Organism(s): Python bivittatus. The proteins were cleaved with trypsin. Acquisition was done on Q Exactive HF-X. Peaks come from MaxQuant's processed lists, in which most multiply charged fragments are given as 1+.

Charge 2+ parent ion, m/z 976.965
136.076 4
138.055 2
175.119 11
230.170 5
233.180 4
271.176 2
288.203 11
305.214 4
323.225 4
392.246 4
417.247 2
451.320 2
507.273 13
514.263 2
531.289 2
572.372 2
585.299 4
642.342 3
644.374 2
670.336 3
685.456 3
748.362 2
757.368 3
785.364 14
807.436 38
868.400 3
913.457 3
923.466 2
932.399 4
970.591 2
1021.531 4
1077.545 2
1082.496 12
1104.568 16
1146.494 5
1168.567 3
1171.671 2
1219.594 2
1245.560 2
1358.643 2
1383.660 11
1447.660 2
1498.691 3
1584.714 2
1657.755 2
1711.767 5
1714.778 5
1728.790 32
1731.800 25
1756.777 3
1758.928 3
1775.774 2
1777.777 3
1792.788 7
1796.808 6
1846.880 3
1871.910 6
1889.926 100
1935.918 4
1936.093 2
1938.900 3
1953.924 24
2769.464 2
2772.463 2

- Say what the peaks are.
  - y1, 175.119
- y2, 288.203
- y3, 417.247
- y4, 531.289
- y5, 644.374
- y6, 807.436
- y8, 1021.531
- y9, 1168.567
- b1, 392.246
- b2, 507.273
- b3, 670.336
- b4, 785.364
- b5, 932.399
- b7, 1146.494
- y2-NH3, 271.176
- y4-NH3, 514.263
- y9-CH4SO, 1104.568
- y10-CH4SO, 1219.594
- b5-CH4SO, 868.400
- b7-CH4SO, 1082.496
- b8-CH4SO, 1245.560
- b9-CH4SO, 1358.643
- a3, 642.342
- a4, 757.368
- imm Y, 136.076
- intact tag, 305.214

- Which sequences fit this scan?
    [TMTpro]-SDYDM[Oxidation]VDYLNELR (99%)

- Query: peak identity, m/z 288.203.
  The peak at m/z 288.203 is y2: the last 2 residues (LR), charge 1+.

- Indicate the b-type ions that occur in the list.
  b1, b2, b3, b4, b5 and b7.

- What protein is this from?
  Importin subunit beta-1 (KPNB1, A0A9F2NQH5), residues 750 to 762.

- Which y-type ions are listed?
  y1, y2, y3, y4, y5, y6, y8 and y9.